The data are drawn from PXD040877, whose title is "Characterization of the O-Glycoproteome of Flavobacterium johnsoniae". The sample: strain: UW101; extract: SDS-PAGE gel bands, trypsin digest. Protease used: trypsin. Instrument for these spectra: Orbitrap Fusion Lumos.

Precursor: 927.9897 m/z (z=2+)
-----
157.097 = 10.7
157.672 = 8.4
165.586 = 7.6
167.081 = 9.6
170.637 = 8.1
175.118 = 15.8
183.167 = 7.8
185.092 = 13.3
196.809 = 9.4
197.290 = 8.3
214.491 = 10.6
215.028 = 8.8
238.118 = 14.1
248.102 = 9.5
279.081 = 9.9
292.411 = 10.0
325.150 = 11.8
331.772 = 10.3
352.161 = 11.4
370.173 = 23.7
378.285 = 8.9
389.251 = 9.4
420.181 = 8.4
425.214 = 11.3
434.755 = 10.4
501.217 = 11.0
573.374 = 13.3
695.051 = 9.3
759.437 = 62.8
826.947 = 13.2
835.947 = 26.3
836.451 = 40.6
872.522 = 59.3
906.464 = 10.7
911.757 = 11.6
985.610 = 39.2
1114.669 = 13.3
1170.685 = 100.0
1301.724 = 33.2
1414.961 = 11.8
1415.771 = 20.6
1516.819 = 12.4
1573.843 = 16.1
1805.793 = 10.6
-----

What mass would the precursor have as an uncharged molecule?
1853.965 Da = 2 × (m/z − 1.00728).

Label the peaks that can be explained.
ion	m/z
y1 +R	175.118
y3 +TL	389.251
y5 +AL	573.374
y7 +GE	759.437
y8 +L	872.522
y9 +L	985.610
y11 +GQ	1170.685
y12 +M	1301.724
y13 +N	1415.771
y14 +T	1516.819
y15 +G	1573.843
y16++ +P	835.947
b2 +PS	185.092
y16-H2O++	826.947
b2-H2O	167.081
a2	157.097
int PGTN	370.173
int PGTNM	501.217
y16++ iso1	836.451

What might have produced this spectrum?
PSPGTNMGQLLGEALTLR
Assignment confidence: firm

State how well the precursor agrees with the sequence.
Referenced to the computed m/z of 927.9907, the error is -1.1 ppm.